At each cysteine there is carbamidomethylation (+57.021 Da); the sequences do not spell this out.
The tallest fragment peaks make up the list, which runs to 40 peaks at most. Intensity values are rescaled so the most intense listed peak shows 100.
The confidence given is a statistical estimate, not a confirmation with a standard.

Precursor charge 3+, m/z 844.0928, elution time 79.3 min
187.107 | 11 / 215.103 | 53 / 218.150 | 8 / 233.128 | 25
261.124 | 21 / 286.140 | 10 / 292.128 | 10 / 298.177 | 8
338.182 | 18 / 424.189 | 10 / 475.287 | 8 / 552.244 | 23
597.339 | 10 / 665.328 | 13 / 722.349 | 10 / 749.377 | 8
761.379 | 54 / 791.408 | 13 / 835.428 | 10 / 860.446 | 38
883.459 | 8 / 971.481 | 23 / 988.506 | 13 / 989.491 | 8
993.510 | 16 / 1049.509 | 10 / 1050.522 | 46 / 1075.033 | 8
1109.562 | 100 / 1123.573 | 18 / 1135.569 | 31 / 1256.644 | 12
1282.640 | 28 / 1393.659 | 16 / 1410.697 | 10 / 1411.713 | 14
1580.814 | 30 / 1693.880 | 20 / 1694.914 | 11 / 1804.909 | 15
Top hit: VDAPYYQIGIQFFQVGNDKEAK, 99%
Monoisotopic mass: 2529.2540 Da
Precursor error: +1.0 ppm
Organism: Sordaria macrospora
Measured neutral mass: 2529.257 Da
Residues whose order the peaks leave open: V1-D2, P4-Q7, G9-I10, G16-D18, K19-E20, A21-K22
Peaks accounted for: {"187.107": "a(2)", "215.103": "b(2)", "218.150": "y(2)", "233.128": "int(PY-28)", "261.124": "int(PY)", "286.140": "b(3)", "292.128": "int(YQ)", "424.189": "int(PYY)", "475.287": "y(4)", "552.244": "int(PYYQ)", "665.328": "int(PYYQI)", "722.349": "int(PYYQIG)", "761.379": "y(7)", "860.446": "y(8)", "971.481": "y(9)-17", "988.506": "y(9)", "1135.569": "y(10)", "1282.640": "y(11)", "1410.697": "y(12)", "1580.814": "y(14)", "1693.880": "y(15)", "1804.909": "y(16)-17"}

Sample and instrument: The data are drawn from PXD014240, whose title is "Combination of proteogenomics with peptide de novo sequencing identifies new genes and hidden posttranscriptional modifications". Sample: Sordaria macrospora. Experimental condition: strain: R19027 (wild type); genotype: wild type; genome: PRJNA391581; material: mycelium; time: 7 days; medium: BMM liquid medium; method: trypsin digestion, pH 8. Cleaved with trypsin.